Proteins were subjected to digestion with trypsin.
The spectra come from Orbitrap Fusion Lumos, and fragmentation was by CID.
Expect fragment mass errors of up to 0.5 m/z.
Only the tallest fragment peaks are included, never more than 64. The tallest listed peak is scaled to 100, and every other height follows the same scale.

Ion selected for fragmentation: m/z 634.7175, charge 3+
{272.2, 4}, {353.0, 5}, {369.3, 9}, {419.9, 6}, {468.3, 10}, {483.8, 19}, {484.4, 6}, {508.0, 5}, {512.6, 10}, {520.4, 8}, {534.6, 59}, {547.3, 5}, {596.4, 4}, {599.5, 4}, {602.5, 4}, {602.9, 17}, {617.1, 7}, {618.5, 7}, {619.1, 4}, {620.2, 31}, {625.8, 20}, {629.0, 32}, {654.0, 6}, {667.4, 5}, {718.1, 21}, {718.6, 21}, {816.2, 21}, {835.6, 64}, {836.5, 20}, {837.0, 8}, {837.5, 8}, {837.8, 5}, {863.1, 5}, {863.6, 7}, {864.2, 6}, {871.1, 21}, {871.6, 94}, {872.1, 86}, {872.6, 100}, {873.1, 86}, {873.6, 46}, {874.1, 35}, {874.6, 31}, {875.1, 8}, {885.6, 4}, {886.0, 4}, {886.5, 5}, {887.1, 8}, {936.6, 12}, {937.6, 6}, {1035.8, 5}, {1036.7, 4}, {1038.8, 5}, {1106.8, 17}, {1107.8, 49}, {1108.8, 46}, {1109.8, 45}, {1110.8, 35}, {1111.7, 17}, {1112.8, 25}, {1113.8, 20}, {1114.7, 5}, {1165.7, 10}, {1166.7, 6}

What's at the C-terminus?
That is arginine (R).

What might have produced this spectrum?
(tmtpro)-K(tmtpro)TQTPAAQPVPR (high)

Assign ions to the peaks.
- y(2), 272.2
- y(4), 468.3
- y(5), 596.4
- y(6), 667.4
- y(8), 835.6
- y(9), 936.6
- y(11), 1165.7
- b(1)++, 369.3
- b(2)++, 419.9
- b(3)++, 483.8
- b(4)++, 534.6
- b(6)++, 618.5
- b(7)++, 654.0
- b(8)++, 718.1
- b(10)++, 816.2
- p-H2O+++, 629.0
- y(8) 13C, 836.5
- y(9) 13C, 937.6
- y(11) 13C, 1166.7

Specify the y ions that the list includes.
y2, y4, y5, y6, y8, y9 and y11.

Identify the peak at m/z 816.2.
The peak at m/z 816.2 comes from b(10)++, that is, the first 10 residues (KTQTPAAQPV), charge 2+.

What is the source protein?
Parafibromin (CDC73, Q6P1J9), residues 331 to 342.

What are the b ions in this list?
b1, b2, b3, b4, b6, b7, b8 and b10.